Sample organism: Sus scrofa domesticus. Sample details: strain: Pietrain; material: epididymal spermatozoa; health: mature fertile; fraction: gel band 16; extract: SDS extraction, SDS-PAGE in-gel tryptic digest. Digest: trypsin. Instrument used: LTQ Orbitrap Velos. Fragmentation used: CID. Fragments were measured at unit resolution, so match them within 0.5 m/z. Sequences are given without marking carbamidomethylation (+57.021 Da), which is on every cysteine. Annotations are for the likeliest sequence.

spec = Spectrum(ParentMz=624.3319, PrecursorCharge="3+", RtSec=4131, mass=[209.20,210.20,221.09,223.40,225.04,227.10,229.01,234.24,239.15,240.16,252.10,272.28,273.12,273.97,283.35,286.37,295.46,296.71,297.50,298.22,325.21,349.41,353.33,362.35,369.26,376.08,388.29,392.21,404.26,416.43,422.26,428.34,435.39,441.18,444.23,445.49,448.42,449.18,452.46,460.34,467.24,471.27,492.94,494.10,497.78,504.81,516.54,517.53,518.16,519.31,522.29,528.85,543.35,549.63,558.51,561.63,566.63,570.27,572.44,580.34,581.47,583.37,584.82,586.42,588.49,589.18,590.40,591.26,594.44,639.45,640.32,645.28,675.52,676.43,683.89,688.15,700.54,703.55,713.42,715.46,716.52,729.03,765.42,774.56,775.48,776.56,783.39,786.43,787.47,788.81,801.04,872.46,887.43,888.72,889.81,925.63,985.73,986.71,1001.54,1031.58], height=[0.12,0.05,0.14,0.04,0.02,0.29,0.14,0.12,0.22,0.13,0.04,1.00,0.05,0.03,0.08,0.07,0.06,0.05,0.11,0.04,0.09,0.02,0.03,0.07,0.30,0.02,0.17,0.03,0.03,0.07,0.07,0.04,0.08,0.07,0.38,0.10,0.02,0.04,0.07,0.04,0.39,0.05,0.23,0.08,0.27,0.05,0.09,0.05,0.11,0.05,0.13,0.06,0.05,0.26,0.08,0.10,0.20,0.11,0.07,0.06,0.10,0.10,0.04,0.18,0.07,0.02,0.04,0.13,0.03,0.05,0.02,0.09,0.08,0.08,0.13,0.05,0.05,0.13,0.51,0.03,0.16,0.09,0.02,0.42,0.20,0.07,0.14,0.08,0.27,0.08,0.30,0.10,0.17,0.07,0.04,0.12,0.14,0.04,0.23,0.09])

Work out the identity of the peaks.
y2 +PR 272.28
y6 703.55
b4 460.34
y3-H2O 369.26
b2-NH3 239.15
y4 or y8 2+ 444.23
y9 2+ or b9 2+ 492.94
y10 2+ or b10 2+ 549.63
y7 or b7 774.56
y8 or b8 887.43

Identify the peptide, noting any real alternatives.
VRGFWAGLPLAVCGDPR
Certainty: 85%

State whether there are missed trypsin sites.
1 missed: after R2.

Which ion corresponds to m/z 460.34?
The ion at m/z 460.34 is b4, corresponding to the first 4 residues (VRGF), charge 1+.